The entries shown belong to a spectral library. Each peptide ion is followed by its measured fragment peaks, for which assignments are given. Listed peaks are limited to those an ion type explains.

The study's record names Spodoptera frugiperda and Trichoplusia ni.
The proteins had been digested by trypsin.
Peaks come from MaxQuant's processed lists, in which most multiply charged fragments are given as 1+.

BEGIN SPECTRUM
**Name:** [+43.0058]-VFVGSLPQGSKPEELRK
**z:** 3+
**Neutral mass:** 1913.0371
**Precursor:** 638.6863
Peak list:
pk 120.081 0.18 "imm. F"
pk 143.082 0.10 "b1"
pk 219.150 0.09 "internal FV-CO"
pk 226.119 0.04 "internal PQ"
pk 244.130 0.01 "internal VGS"
pk 247.146 0.06 "internal FV"
pk 290.151 0.24 "b2"
pk 389.219 0.04 "b3"
pk 416.299 0.04 "y3"
pk 498.266 0.03 "internal PQGSK"
pk 691.394 0.04 "y12²⁺"
pk 771.436 0.15 "y6"
pk 877.984 0.01 "y16-NH3²⁺"
pk 1043.581 0.10 "y9"
pk 1250.690 0.03 "y11-H2O"
pk 1268.698 1.00 "y11"
pk 1468.815 0.09 "y13"
pk 1507.823 0.07 "y14-H2O"
pk 1525.834 0.84 "y14"
pk 1624.905 0.38 "y15"
pk 1771.972 0.22 "y16"
END SPECTRUM
Confidence: 85%

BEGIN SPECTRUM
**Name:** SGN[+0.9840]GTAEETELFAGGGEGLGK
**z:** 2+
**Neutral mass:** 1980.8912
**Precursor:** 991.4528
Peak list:
pk 145.060 0.07 "b2"
pk 147.113 0.05 "y1"
pk 173.091 0.05 "internal TA"
pk 186.124 0.04 "y2-H2O"
pk 204.135 0.27 "y2"
pk 299.103 0.05 "b4-H2O"
pk 317.219 0.08 "y3"
pk 374.239 0.33 "y4"
pk 400.147 0.14 "b5-H2O"
pk 418.158 0.05 "b5"
pk 471.183 0.16 "b6-H2O"
pk 489.197 0.06 "b6"
pk 503.285 0.06 "y5"
pk 560.305 0.15 "y6"
pk 600.229 0.14 "b7-H2O"
pk 617.326 0.28 "y7"
pk 618.238 0.07 "b7"
pk 674.345 0.78 "y8"
pk 745.382 1.00 "y9"
pk 892.454 0.91 "y10"
pk 959.361 0.06 "b10-H2O"
pk 1005.540 0.57 "y11"
pk 1072.440 0.04 "b11-H2O"
pk 1134.591 0.34 "y12"
pk 1235.632 0.70 "y13"
pk 1364.674 0.38 "y14"
pk 1493.725 0.31 "y15"
pk 1564.770 0.26 "y16"
END SPECTRUM
Confidence: 95%

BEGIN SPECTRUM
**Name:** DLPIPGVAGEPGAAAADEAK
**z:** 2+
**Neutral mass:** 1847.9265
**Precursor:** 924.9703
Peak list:
pk 129.101 0.02 "y1-H2O"
pk 147.113 0.01 "y1"
pk 155.082 0.07 "internal PG"
pk 183.149 0.19 "internal LP-CO"
pk 201.123 0.05 "a2"
pk 211.144 0.08 "internal LP"
pk 218.151 0.04 "y2"
pk 229.118 0.11 "b2"
pk 254.150 0.11 "internal PGV"
pk 325.187 0.07 "internal PGVA"
pk 326.171 0.32 "b3"
pk 347.189 0.01 "y3"
pk 368.193 0.01 "internal PGAAA"
pk 462.218 0.04 "y4"
pk 464.288 0.01 "internal PIPGV"
pk 511.252 0.15 "internal PGVAGE"
pk 533.255 0.05 "y5"
pk 604.292 0.04 "y6"
pk 675.334 0.04 "y7"
pk 697.337 0.01 "y16-NH3²⁺"
pk 803.388 0.02 "y9"
pk 900.442 0.81 "y10"
pk 1011.463 0.02 "y11-H2O"
pk 1029.487 0.02 "y11"
pk 1086.510 0.19 "y12"
pk 1157.547 0.26 "y13"
pk 1256.620 0.02 "y14"
pk 1313.636 0.06 "y15"
pk 1410.688 1.00 "y16"
END SPECTRUM
Confidence: 99%

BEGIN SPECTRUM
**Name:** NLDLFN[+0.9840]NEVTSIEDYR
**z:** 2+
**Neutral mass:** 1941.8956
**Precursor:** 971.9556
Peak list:
pk 120.081 0.04 "imm. F"
pk 136.076 0.03 "imm. Y"
pk 175.119 0.11 "y1"
pk 183.113 0.05 "internal VT-H2O"
pk 200.140 0.40 "a2"
pk 201.123 0.05 "internal VT"
pk 211.107 0.11 "b2-NH3"
pk 228.134 0.67 "b2"
pk 229.118 0.04 "internal LD"
pk 325.150 0.05 "b3-H2O"
pk 326.135 0.04 "b3-NH3"
pk 338.183 0.96 "y2"
pk 343.161 0.65 "b3"
pk 453.213 0.10 "y3"
pk 456.247 0.10 "b4"
pk 582.250 0.15 "y4"
pk 782.368 0.29 "y6"
pk 883.423 0.71 "y7"
pk 982.482 0.49 "y8"
pk 1111.541 0.18 "y9"
pk 1225.564 0.56 "y10"
pk 1340.599 0.99 "y11"
pk 1487.669 1.00 "y12"
pk 1600.734 0.12 "y13"
pk 1715.766 0.13 "y14"
END SPECTRUM
Confidence: 98%